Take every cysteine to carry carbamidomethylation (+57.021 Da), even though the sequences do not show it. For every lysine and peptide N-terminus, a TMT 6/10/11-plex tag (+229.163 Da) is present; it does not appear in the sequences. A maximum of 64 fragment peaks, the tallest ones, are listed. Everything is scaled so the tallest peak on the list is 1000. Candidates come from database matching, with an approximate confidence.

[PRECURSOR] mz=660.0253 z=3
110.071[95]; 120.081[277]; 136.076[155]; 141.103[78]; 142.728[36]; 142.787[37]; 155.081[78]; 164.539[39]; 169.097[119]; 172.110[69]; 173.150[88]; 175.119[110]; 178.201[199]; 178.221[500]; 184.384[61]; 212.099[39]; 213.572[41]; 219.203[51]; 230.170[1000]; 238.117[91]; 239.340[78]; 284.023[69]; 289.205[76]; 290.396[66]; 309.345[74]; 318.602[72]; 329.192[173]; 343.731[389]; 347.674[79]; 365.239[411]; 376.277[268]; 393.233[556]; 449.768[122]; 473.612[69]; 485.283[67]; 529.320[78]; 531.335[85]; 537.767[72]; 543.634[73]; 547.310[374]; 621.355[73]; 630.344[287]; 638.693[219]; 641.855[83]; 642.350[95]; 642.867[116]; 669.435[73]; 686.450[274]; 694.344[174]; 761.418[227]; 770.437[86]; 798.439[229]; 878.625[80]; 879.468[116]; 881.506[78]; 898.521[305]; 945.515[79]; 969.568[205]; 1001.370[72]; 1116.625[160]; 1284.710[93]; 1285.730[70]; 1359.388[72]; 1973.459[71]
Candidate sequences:
1. YPGM[+15.9949]PAFAPDKPGR: 99%
Molecular formula: C85[13C]8H142N20[15N]2O23S; Bonds covered: 9 of 13; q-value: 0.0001; Order not fixed by the main ion series: P2-G3, P5-A6, P9-D10, P12-G13
Matched peaks:
110.071[95] = n/a; 120.081[277] = Imm-F; 136.076[155] = Imm-Y; 141.103[78] = int(PA-CO); 142.728[36] = n/a; 142.787[37] = n/a; 155.081[78] = int(PG); 164.539[39] = n/a; 169.097[119] = int(PA); 172.110[69] = n/a; 173.150[88] = n/a; 175.119[110] = y1; 178.201[199] = n/a; 178.221[500] = n/a; 184.384[61] = n/a; 212.099[39] = n/a; 213.572[41] = n/a; 219.203[51] = n/a; 230.170[1000] = tag ion; 238.117[91] = n/a; 239.340[78] = n/a; 284.023[69] = n/a; 289.205[76] = n/a; 290.396[66] = n/a; 309.345[74] = n/a; 318.602[72] = n/a; 329.192[173] = y3; 343.731[389] = y4^2+; 347.674[79] = n/a; 365.239[411] = a1; 376.277[268] = n/a; 393.233[556] = b1; 449.768[122] = y6^2+; 473.612[69] = n/a; 485.283[67] = y7^2+; 529.320[78] = n/a; 531.335[85] = n/a; 537.767[72] = n/a; 543.634[73] = n/a; 547.310[374] = b3; 621.355[73] = n/a; 630.344[287] = b4-CH4SO; 638.693[219] = precursor-CH4SO^3+; 641.855[83] = n/a; 642.350[95] = n/a; 642.867[116] = y10^2+; 669.435[73] = y4-NH3; 686.450[274] = y4; 694.344[174] = b4; 761.418[227] = n/a; 770.437[86] = n/a; 798.439[229] = b6-CH4SO; 878.625[80] = n/a; 879.468[116] = n/a; 881.506[78] = y6-NH3; 898.521[305] = y6; 945.515[79] = n/a; 969.568[205] = y7; 1001.370[72] = n/a; 1116.625[160] = y8; 1284.710[93] = y10; 1285.730[70] = n/a; 1359.388[72] = n/a; 1973.459[71] = n/a

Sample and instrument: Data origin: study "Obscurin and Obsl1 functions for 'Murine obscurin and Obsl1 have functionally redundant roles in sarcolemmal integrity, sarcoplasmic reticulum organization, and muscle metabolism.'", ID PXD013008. Organism: Mus musculus. The sample: run type: fraction series; material: tibialis anterior muscle. Digestion: trypsin. MS/MS on LTQ Orbitrap Elite, fragmentation by HCD.